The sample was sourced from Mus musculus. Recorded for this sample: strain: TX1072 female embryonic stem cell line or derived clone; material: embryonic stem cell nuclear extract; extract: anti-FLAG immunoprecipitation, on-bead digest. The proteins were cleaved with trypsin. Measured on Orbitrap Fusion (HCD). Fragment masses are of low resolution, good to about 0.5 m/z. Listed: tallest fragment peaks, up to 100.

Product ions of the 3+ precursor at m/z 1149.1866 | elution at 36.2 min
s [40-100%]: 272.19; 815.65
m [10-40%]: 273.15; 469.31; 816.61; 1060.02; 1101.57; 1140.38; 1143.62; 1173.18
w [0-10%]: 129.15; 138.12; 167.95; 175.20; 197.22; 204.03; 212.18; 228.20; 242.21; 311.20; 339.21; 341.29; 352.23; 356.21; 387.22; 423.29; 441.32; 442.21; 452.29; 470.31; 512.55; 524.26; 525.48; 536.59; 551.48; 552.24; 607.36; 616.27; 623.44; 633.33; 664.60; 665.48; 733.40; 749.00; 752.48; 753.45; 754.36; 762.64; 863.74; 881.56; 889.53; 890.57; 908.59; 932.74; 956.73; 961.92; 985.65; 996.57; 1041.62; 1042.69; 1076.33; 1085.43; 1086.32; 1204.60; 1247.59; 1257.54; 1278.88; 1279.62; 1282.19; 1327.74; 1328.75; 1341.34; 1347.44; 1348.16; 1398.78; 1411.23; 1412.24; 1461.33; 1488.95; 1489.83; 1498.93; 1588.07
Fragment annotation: y1 +R at 175.20; y2 +P at 272.19; y3 +D at 387.22; y4 +H at 524.26; y5 +V at 623.44; y7 +EE at 881.56; y8 +D at 996.57; y16^2+ at 961.92; y18^2+ +PV at 1060.02; y20^2+ +PE at 1173.18; y22^2+ +PD at 1278.88; b2 +KV at 228.20; b3 +Q at 356.21; b4 +I at 469.31; b6 +PV at 665.48; b8 +SH at 889.53; b10 +PD at 1101.57; b10^2+ at 551.48; b12 +PE at 1327.74; b18^2+ at 985.65; b3-NH3 at 339.21; b29-H2O^3+ at 1085.43; b4 iso1 at 470.31; b12 iso1 at 1328.75
Suggested sequence: KVQIPVSHPDPEPVSDN[Deamidated]EDDSYDEEVHDPR - about even